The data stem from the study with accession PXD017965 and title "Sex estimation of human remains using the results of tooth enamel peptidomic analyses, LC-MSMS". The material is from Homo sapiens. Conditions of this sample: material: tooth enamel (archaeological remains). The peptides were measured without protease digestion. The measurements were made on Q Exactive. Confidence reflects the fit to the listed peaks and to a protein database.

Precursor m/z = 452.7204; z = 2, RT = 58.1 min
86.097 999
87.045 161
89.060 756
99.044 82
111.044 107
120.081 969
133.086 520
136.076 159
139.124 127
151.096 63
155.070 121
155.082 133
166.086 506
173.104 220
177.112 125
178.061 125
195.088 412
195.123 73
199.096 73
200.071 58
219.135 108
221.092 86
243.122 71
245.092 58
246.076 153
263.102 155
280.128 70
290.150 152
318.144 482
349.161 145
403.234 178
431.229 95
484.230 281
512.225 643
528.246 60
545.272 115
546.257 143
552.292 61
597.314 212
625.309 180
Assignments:
86.097  imm(L/I)
120.081  imm(F)
136.076  imm(Y)
155.082  int(PG)
166.086  y(1)
195.088  b(2)
221.092  int(GY)
263.102  y(2)-NH3
280.128  y(2)
318.144  int(PGY)
349.161  b(4)
431.229  int(PGYI)
484.230  a(5)
512.225  b(5)
545.272  int(PGYIN)
597.314  a(6)
625.309  b(6)
Peptide call: GHPGYINF, very strong, 99%
Mods: none | Precursor error: +2.6 ppm | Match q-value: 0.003 | Measured neutral mass: 903.426 Da | Order taken from the database: G1-H2, P3-G4